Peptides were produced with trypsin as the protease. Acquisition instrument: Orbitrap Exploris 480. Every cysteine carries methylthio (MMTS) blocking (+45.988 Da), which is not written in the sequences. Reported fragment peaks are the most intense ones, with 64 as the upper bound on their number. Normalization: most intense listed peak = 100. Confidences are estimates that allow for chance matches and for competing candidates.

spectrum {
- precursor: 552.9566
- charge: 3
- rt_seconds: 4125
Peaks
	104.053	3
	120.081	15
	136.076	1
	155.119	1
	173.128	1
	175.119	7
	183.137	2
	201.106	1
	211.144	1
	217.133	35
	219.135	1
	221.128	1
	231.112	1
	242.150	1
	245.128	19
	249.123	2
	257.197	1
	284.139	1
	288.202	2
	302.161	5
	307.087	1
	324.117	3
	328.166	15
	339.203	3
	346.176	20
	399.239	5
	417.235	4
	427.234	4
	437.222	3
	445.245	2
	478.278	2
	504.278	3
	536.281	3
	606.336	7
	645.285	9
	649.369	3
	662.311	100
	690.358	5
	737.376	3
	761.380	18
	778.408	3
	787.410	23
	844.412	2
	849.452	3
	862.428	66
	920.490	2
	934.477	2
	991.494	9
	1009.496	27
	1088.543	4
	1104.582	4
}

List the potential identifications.
HQIVQMAAELVFDR (0.99)

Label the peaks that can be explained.
104.053 M immonium; 120.081 F immonium; 175.119 y1; 437.222 y3; 478.278 b4; 536.281 y4; 606.336 b5; 649.369 y5; 737.376 b6; 761.380 y6-NH3; 778.408 y6; 849.452 y7; 862.428 b8-NH3; 920.490 y8

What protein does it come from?
Vitellogenin (W6I1T1, Acipenser ruthenus), residues 192 to 205; it is shared, with other genes numbering 2.